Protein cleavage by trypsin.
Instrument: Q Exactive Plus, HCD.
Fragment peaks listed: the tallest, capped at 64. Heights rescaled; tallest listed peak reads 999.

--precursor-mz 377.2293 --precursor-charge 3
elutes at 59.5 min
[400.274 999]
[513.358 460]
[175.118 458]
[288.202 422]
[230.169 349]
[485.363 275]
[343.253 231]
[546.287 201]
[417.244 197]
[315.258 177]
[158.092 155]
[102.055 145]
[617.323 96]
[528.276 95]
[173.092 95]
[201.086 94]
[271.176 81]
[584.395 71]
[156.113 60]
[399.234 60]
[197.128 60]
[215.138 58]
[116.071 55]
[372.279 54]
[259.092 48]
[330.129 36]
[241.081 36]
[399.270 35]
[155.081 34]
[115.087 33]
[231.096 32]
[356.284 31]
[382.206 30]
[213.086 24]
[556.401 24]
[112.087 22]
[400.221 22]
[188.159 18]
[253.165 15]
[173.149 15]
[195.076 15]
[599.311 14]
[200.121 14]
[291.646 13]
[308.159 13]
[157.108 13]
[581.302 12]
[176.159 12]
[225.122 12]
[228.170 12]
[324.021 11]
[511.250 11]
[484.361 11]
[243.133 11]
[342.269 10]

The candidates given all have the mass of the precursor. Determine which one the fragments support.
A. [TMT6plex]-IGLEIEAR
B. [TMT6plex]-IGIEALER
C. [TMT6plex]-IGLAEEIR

Pick C, [TMT6plex]-IGLAEEIR.

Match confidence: 99%
Annotation:
imm(E): 102.055
imm(R-NH3): 112.087
y1-H2O: 157.108
y1-NH3: 158.092
int(AE-CO): 173.092
y1: 175.118
y3-H2O(2+): 200.121
int(AE): 201.086
int(EI-CO): 215.138
int(EI-H2O): 225.122
tag ion: 230.169
int(EE-CO): 231.096
int(EE-H2O): 241.081
int(EI): 243.133
int(EE): 259.092
y2-NH3: 271.176
y2: 288.202
a1: 315.258
int(AEE): 330.129
b1: 343.253
a2: 372.279
y3-H2O: 399.234
y3-NH3: 400.221
b2: 400.274
y3: 417.244
a3: 485.363
b3: 513.358
y4-H2O: 528.276
y4: 546.287
a4: 556.401
b4: 584.395
y5-H2O: 599.311
y5: 617.323